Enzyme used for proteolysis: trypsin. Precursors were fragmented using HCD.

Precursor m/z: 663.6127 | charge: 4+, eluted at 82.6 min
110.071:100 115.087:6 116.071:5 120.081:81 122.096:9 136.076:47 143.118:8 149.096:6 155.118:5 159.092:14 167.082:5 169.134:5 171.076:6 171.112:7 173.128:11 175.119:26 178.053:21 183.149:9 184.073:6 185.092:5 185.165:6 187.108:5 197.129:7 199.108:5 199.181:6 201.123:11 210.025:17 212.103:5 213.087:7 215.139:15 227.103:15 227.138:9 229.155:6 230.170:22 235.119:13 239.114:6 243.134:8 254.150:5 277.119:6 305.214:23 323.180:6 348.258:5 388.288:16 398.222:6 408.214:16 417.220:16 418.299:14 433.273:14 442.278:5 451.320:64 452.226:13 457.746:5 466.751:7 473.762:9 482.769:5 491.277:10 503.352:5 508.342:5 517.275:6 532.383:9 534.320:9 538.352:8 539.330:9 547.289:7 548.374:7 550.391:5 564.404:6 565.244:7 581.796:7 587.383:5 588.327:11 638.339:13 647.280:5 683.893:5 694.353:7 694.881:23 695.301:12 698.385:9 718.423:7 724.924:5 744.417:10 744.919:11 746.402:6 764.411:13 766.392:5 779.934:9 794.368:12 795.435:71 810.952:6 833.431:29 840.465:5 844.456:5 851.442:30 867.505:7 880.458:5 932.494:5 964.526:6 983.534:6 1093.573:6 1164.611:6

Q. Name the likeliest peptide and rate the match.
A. [TMTpro]-QTETSLEAVLLETHPC[Carbamidomethyl]SK[TMTpro] (confidence 0.99)

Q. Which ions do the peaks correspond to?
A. y1 451.320, y2 538.352, y3 698.385, y4 795.435, y4²⁺ 398.222, y5 932.494, y5²⁺ 466.751, y6²⁺ 517.275, y7²⁺ 581.796, y8²⁺ 638.339, y9²⁺ 694.881, y10²⁺ 744.417, y11²⁺ 779.934, y12²⁺ 844.456, b1 433.273, b2 534.320, b4 764.411, b5 851.442, b6 964.526, b7 1093.573, b8 1164.611, y5-H2O²⁺ 457.746, b4-H2O 746.402, b5-H2O 833.431, imm H 110.071, cleaved tag 305.214, y10²⁺ 13C 744.919

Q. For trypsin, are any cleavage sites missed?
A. None present.

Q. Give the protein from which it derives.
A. Proteasome assembly chaperone 1 (Psmg1, Q9JK23, Mus musculus), residues 54 to 71.

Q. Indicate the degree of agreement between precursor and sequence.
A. Compared with the calculated m/z (663.6106), the error amounts to +3.2 ppm.

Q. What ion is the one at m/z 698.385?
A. The signal at m/z 698.385 is annotated y3: the last 3 residues (CSK), charge 1+.